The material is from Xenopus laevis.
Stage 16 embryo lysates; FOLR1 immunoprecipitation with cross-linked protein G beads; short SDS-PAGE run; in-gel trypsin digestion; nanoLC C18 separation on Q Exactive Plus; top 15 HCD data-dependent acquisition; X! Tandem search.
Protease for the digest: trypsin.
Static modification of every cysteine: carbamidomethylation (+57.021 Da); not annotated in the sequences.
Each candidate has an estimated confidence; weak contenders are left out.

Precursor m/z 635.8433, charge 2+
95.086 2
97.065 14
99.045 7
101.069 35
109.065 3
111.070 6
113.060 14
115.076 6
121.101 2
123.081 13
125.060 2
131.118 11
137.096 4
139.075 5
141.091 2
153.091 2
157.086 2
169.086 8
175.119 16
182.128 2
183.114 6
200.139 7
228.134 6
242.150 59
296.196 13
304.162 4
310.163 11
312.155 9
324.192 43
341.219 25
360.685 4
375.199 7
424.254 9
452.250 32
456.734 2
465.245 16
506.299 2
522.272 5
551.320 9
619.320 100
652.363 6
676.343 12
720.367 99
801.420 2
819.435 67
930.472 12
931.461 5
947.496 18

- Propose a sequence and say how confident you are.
  (pyro)-QVLQVTPFAER (99%)

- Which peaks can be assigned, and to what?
  175.119,y1
183.114,a2
200.139,int. QV-CO
228.134,int. QV
242.150,int. LQ
296.196,a3
304.162,y2
310.163,y5^2
324.192,b3
341.219,int. VLQ
360.685,y6^2
375.199,y3
424.254,a4
452.250,b4
465.245,y8-H2O^2
522.272,y4
551.320,b5
619.320,y5
652.363,b6
720.367,y6
801.420,y7-H2O
819.435,y7
930.472,y8-NH3
947.496,y8

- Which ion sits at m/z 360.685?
  That's y6^2 at m/z 360.685, in other words the last 6 residues (TPFAER), charge 2+.

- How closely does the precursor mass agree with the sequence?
  Referenced to the computed m/z of 635.8431, the error is +0.2 ppm.

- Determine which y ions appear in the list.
  y1, y2, y3, y4, y5, y6, y7 and y8.